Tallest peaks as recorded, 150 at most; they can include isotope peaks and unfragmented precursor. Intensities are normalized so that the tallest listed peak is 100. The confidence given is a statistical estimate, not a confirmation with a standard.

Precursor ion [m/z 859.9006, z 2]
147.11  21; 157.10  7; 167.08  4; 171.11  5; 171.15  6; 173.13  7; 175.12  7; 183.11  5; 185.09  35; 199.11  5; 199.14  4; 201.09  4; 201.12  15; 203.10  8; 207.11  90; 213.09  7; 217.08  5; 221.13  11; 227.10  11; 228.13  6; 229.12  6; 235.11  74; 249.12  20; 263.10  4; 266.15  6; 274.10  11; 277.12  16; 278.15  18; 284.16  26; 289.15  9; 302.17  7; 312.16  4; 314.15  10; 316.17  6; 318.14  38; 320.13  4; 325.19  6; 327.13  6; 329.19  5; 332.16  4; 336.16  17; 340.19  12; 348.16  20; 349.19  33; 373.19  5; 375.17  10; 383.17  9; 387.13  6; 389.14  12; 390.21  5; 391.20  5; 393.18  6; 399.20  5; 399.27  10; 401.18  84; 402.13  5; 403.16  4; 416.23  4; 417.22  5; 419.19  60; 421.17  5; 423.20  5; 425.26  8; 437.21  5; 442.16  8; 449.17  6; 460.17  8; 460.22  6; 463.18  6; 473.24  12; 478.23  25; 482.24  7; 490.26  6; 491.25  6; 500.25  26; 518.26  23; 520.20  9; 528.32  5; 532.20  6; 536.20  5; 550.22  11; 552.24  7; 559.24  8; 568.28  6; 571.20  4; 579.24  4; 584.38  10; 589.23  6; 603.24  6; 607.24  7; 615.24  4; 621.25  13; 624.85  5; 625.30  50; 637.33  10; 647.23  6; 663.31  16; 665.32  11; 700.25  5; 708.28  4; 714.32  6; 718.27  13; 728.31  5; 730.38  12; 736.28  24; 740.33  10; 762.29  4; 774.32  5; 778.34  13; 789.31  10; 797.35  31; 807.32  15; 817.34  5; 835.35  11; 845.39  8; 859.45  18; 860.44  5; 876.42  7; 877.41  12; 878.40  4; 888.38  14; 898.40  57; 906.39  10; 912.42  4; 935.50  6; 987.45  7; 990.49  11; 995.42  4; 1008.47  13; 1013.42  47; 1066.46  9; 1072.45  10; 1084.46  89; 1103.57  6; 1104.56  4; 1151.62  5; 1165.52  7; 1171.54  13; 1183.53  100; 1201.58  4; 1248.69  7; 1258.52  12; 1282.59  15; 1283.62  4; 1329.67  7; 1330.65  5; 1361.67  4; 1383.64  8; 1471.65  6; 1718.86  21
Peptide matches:
* SFTTVVADTGDFEAMK: 99%
PTMs: none
Formula: C75H115N17O27S
Calculated monoisotopic mass: 1717.7869 Da
Error: -0.1 ppm
Share of listed intensity explained: 54%
Fragment ions: 147.11 y1 | 171.11 internal-VA | 171.15 internal-VV-CO | 173.13 internal-TV-CO | 183.11 internal-TV-H2O | 185.09 internal-TT-H2O | 199.14 internal-VV | 201.09 internal-EA | 201.12 internal-TV | 203.10 internal-TT | 207.11 a2 | 217.08 internal-DT | 221.13 internal-FT-CO | 235.11 b2 | 249.12 internal-FT | 263.10 internal-DF | 274.10 internal-DTG | 277.12 internal-FE | 278.15 y2 | 284.16 internal-TTV-H2O | 302.17 internal-TTV | 318.14 b3-H2O | 320.13 internal-GDF | 332.16 y3-NH3 | 336.16 b3 | 348.16 internal-FEA | 349.19 y3 | 419.19 b4-H2O | 421.17 internal-TGDF | 437.21 b4 | 449.17 internal-GDFE | 460.22 y4-H2O | 463.18 internal-DFEA | 478.23 y4 | 518.26 b5-H2O | 625.30 y5 | 740.33 y6 | 797.35 y7 | 898.40 y8 | 995.42 y9-H2O | 1013.42 y9 | 1084.46 y10 | 1165.52 y11-H2O | 1183.53 y11 | 1282.59 y12 | 1383.64 y13

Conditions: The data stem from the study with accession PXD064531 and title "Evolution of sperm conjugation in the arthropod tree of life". Experimental condition: organism: Cuerna striata; material: spermatostyles (pooled from several males); extract: SDS-PAGE gel slice, in-gel tryptic digest; fraction: gel slice 3. The proteins had been digested by trypsin. Spectra from Orbitrap Fusion Lumos.